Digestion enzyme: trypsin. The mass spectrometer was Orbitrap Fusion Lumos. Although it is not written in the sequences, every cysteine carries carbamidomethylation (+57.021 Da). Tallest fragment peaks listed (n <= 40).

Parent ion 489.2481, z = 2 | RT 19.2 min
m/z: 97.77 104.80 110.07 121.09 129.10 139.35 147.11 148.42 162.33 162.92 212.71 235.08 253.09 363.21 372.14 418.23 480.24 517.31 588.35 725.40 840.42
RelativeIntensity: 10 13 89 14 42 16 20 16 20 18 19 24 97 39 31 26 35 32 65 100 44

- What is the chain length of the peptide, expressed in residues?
  A total of 9 residues.

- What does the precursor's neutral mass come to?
  976.482 Da. Working: subtract the proton mass 1.00728 from the m/z, then multiply by 2.

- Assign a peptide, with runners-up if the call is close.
  HDHAVVSGR (confidence 99%)

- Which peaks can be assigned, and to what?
  immonium H	110.07
b2-H2O	235.08
b2	253.09
y7²⁺	363.21
b3-H2O	372.14
prec-H2O²⁺	480.24
y5	517.31
y6	588.35
y7	725.40
y8	840.42

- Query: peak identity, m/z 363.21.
  The identity of the m/z 363.21 peak is y7²⁺: the last 7 residues (HAVVSGR), charge 2+.

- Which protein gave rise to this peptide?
  Apoptosis-inducing factor 1, mitochondrial (AIFM1, O95831), residues 455 to 463.

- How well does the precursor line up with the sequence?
  The error is -2.3 ppm, given a calculated m/z of 489.2492.

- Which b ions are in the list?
  b2.